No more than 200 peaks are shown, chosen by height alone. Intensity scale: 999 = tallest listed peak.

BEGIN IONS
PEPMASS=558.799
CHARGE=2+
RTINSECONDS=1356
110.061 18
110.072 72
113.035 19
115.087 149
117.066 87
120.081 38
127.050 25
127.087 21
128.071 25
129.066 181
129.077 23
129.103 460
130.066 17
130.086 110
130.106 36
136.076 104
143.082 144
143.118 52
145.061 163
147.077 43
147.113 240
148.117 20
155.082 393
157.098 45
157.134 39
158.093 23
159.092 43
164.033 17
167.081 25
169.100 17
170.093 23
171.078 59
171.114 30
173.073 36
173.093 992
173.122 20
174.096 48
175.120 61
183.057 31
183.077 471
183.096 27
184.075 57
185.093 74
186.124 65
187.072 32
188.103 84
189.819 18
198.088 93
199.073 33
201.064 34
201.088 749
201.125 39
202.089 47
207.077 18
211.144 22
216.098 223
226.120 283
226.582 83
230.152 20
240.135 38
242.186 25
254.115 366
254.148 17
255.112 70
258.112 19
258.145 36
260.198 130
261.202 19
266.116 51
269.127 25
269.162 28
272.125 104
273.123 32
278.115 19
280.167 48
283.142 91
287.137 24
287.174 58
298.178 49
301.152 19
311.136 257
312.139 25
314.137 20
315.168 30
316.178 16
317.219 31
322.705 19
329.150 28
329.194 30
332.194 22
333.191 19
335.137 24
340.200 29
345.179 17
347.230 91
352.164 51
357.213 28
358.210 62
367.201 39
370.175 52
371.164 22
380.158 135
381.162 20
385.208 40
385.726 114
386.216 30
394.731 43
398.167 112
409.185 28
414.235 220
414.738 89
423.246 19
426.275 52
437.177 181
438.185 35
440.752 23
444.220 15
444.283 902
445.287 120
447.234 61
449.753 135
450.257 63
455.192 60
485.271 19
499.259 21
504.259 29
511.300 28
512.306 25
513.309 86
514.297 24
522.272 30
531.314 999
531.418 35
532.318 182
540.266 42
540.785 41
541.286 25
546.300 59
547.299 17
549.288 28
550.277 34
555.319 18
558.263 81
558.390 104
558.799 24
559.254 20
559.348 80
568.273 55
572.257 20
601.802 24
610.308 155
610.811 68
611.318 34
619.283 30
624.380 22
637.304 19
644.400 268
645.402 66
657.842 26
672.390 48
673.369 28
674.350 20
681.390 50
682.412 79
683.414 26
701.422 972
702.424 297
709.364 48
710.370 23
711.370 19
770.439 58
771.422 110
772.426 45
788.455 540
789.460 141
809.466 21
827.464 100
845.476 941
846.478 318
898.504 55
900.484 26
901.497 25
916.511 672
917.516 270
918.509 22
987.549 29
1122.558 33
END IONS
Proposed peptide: EAAGSGISPSLK, very strong, 99%
Formula: C47H81N13O18
Matched intensity: 74%
Bonds covered: 11 of 11
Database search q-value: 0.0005
Fragment ions:
  115.09 int(AA-CO)
  117.07 int(GS-CO)
  127.05 int(GS-H2O)
  129.07 int(AG)
  129.10 y1-H2O
  130.09 y1-NH3
  130.11 y1-H2O isotope
  143.08 int(AA)
  143.12 int(GI-CO)
  145.06 int(GS)
  147.11 y1
  148.12 y1 isotope
  157.10 int(SP-CO)
  167.08 int(SP-H2O)
  171.11 int(GI)
  173.09 a2
  174.10 a2 isotope
  183.08 b2-H2O
  185.09 int(SP)
  198.09 int(AGS-H2O)
  201.09 b2
  201.13 int(IS)
  202.09 b2 isotope
  216.10 int(AGS)
  240.14 int(SGI-H2O)
  242.19 y2-H2O
  254.12 b3-H2O
  258.15 int(SGI)
  260.20 y2
  261.20 y2 isotope
  272.13 b3
  273.12 int(AGSG)
  280.17 int(ISP-H2O)
  287.14 int(AAGS)
  298.18 int(ISP)
  301.15 a4
  311.14 b4-H2O
  312.14 b4-H2O isotope
  315.17 int(GSGI)
  322.71 y6(2+)
  329.15 b4
  345.18 int(SGIS)
  347.23 y3
  385.21 int(ISPS)
  385.73 y8-H2O(2+)
  394.73 y8(2+)
  398.17 b5-H2O
  414.24 y9-H2O(2+)
  414.74 y9-H2O(2+) isotope
  423.25 y9(2+)
  426.28 y4-H2O
  444.28 y4
  445.29 y4 isotope
  449.75 y10-H2O(2+)
  450.26 y10-H2O(2+) isotope
  455.19 b6-H2O
  485.27 y11-H2O(2+)
  513.31 y5-H2O
  531.31 y5
  532.32 y5 isotope
  558.80 parent(2+)
  568.27 b7-H2O
  644.40 y6
  645.40 y6 isotope
  701.42 y7
  702.42 y7 isotope
  770.44 y8-H2O
  771.42 y8-NH3
  772.43 y8-NH3 isotope
  788.46 y8
  789.46 y8 isotope
  827.46 y9-H2O
  845.48 y9
  846.48 y9 isotope
  898.50 y10-H2O
  916.51 y10
  917.52 y10 isotope
  987.55 y11

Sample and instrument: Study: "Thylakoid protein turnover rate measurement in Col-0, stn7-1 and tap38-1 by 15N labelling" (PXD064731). Taxonomy: Arabidopsis thaliana. The sample: strain: Col-0; genotype: wild type; treatment: 15N metabolic labelling. The peptides come from proteins digested with trypsin. Instrument: Orbitrap Exploris 240, HCD.